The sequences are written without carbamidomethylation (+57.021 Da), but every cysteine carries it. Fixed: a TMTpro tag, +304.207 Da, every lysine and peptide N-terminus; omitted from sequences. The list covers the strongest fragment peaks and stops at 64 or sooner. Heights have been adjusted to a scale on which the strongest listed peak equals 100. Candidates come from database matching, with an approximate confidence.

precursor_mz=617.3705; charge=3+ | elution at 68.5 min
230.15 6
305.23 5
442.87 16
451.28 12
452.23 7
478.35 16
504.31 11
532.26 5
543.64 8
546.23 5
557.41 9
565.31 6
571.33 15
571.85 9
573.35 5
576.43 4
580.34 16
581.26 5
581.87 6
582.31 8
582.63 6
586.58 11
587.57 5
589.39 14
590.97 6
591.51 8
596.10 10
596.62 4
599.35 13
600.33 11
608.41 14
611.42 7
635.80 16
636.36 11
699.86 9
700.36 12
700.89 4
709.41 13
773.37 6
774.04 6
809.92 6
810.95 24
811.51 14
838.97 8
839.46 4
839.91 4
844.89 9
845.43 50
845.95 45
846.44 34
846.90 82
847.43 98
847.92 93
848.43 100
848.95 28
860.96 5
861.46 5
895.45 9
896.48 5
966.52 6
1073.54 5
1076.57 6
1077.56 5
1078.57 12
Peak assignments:
451.28  y1
580.34  y2
709.41  y3
895.45  y4
966.52  y5
699.86  y6++
442.87  b2++
478.35  b3++
571.33  b4++
635.80  b5++
581.26  y2 isotope
896.48  y4 isotope
First choice: FKAWEEK
P(correct): 90%
Formula: C69[13C]21H139N13[15N]6O21; Precursor error: -1.2 ppm; Share of listed intensity explained: 14%; Backbone bonds with an ion: 6 of 6; Observed mass: 1849.090 Da; Residues whose order the peaks leave open: none

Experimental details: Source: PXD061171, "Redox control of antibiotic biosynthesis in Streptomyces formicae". Sample origin: Streptomyces formicae. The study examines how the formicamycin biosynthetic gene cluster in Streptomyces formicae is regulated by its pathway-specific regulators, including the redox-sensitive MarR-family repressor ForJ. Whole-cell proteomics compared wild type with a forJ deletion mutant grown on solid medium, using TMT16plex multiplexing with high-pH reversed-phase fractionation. Sample details: material: whole-cell biomass; medium: SFM agar; time: 5 days growth. Proteins were digested with trypsin. Peptides were fragmented with CID and the spectra were recorded on Orbitrap Eclipse. MS2 resolution: low (0.5 m/z tolerance).